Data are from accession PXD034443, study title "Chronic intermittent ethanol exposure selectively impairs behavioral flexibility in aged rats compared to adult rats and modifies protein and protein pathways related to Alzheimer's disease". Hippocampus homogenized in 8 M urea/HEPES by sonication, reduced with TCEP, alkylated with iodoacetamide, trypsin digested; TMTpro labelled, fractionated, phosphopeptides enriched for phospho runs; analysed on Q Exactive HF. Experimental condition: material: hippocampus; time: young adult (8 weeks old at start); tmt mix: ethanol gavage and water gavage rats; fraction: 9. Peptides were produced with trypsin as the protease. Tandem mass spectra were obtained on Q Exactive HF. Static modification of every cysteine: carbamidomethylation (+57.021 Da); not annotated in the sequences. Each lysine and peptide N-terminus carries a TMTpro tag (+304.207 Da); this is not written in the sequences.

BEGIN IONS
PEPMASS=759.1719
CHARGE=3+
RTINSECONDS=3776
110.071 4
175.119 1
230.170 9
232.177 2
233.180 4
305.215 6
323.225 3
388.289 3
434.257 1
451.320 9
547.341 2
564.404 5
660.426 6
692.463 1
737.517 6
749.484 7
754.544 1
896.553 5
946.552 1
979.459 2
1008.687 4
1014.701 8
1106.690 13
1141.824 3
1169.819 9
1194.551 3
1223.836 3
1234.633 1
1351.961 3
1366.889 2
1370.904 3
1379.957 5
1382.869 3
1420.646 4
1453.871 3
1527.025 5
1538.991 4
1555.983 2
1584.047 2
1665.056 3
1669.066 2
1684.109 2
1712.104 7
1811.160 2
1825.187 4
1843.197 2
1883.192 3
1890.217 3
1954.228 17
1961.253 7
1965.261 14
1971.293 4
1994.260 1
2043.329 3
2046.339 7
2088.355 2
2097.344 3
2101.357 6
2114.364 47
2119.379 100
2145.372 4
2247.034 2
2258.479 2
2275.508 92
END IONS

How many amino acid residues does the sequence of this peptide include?
The peptide is 9 residues long.

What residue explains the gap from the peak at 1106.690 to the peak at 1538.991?
It works out to 432.301, which fits lysine (K) with a TMTpro tag (residue mass 432.302).

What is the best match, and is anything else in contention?
KKPLFGQLK
Estimated confidence: very strong

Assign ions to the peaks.
451.320: y1 | 564.404: y2 | 692.463: y3 | 749.484: y4 | 896.553: y5 | 1106.690: y7 | 1538.991: y8 | 737.517: b1 | 1169.819: b2 | 1379.957: b4 | 1527.025: b5 | 1584.047: b6 | 1712.104: b7 | 1825.187: b8 | 1141.824: a2 | 1351.961: a4 | 1684.109: a7 | 2275.508: parent | 305.215: whole tag

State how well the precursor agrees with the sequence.
Expected m/z 759.1717; deviation +0.2 ppm.

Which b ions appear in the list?
b1, b2, b4, b5, b6, b7 and b8.

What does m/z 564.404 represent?
That's y2 at m/z 564.404, in other words the last 2 residues (LK), charge 1+.